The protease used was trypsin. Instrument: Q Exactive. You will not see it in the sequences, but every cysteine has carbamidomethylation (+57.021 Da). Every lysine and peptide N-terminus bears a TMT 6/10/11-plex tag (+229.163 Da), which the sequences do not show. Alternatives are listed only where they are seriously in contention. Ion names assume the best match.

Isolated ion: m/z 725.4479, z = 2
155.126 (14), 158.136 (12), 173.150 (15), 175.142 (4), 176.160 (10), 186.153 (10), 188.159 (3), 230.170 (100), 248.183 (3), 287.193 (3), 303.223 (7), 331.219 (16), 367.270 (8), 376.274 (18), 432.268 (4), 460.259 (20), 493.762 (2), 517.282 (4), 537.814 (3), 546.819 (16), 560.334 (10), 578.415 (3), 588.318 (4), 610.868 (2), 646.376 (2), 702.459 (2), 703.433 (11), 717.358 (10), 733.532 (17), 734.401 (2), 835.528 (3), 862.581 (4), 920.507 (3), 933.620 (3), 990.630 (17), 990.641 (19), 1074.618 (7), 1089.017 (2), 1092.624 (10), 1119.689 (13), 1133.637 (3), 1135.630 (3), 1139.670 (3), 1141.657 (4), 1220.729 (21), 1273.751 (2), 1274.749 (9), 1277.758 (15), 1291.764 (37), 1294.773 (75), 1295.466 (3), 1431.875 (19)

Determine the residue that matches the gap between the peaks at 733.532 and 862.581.
The match is glutamate (E): gap 129.049, residue mass 129.043.

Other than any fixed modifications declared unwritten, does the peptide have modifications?
The answer is no.

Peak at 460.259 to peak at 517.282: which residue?
Observed 57.023, residue mass 57.021, matched to glycine (G).

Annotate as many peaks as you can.
m/z 376.274: y1
m/z 733.532: y2
m/z 862.581: y3
m/z 933.620: y4
m/z 990.630: y5
m/z 1119.689: y6
m/z 560.334: y6++
m/z 331.219: b1
m/z 460.259: b2
m/z 517.282: b3
m/z 588.318: b4
m/z 717.358: b5
m/z 1074.618: b6
m/z 537.814: b6++
m/z 303.223: a1
m/z 432.268: a2
m/z 230.170: cleaved tag

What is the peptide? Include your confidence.
TEGAEKK, 99%

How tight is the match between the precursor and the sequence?
Theoretical m/z 725.4476; mass error +0.4 ppm.

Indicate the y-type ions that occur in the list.
y1, y2, y3, y4, y5 and y6.